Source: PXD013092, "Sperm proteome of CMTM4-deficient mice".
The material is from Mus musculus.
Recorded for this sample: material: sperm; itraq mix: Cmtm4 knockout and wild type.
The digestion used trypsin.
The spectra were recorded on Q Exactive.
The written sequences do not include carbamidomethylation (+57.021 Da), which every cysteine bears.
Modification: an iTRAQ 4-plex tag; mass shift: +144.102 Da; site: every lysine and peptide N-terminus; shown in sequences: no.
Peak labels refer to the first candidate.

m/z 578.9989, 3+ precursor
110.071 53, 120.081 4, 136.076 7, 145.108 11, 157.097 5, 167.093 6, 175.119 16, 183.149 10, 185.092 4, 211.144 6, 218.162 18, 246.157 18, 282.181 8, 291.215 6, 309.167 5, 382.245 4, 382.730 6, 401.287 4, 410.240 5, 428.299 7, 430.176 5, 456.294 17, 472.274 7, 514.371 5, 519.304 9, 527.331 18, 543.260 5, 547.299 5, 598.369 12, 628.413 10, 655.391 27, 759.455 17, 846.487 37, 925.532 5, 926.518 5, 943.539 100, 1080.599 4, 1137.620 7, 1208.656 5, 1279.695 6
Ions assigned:
  175.119 y1 +R
  401.287 y3 +LL
  514.371 y4 +L
  628.413 y5 +N
  759.455 y6 +M
  846.487 y7 +S
  943.539 y8 +P
  472.274 y8++
  1080.599 y9 +H
  1137.620 y10 +G
  1208.656 y11 +A
  1279.695 y12 +A
  246.157 b1 +T
  456.294 b3 +PI
  527.331 b4 +A
  598.369 b5 +A
  655.391 b6 +G
  925.532 y8-H2O
  926.518 y8-NH3
  218.162 a1
  428.299 a3
  157.097 int PS-CO
  183.149 int PI-CO
  185.092 int PS
  211.144 int PI
  282.181 int PIA
  410.240 int PIAAG
  430.176 int PSMN
  543.260 int PSMNL
  547.299 int PIAAGH
  110.071 H immonium
  145.108 intact tag
Top hit: TPIAAGHPSMNLLLR
Probability: 0.99
Mods: only the fixed ones
Molecular formula: C74[13C]3H131N22[15N]O20S
Error: +0.9 ppm
Cleavages seen: 12 of 14
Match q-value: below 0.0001
Protein: Isocitrate dehydrogenase [NAD] subunit alpha, mitochondrial (Idh3a, Q9D6R2)
Order not shown by the fragments: P2-I3